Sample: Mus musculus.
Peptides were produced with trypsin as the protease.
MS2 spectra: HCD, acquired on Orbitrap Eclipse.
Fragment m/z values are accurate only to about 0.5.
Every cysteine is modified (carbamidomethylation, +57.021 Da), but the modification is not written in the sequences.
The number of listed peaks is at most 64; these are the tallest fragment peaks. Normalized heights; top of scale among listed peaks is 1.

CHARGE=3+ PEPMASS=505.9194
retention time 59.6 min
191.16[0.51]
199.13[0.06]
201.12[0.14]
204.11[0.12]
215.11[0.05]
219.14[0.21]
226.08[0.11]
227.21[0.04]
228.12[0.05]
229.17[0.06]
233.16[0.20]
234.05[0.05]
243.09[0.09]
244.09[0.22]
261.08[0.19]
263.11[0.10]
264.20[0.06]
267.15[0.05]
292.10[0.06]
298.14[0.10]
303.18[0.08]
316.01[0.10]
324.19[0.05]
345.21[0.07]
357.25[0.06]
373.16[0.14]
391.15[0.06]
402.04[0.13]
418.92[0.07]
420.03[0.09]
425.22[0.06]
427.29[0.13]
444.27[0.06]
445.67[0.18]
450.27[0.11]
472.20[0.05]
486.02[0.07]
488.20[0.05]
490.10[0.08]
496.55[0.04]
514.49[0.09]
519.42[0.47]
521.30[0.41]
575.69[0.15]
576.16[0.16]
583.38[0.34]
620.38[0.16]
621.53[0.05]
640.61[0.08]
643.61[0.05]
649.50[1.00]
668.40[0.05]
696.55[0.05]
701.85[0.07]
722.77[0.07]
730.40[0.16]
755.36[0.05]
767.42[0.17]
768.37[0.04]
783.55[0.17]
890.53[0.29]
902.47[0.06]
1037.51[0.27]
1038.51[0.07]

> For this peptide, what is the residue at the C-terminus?
Lysine [K].

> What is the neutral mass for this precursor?
The m/z less the proton mass (1.00728), all multiplied by 3, is 1514.736 Da.

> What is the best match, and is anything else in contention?
AFFLFCSENRPK - 0.99

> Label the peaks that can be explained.
649.50 y10²⁺, 191.16 a2, 519.42 y8²⁺, 890.53 y7, 1037.51 y8, 244.09 y2, 219.14 b2, 445.67 y7²⁺, 730.40 y6, 576.16 y9²⁺, 201.12 b2-H2O, 226.08 y2-H2O, 1038.51 y8 isotope

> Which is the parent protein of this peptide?
High mobility group protein B2 (Hmgb2, P30681), residues 101 to 112.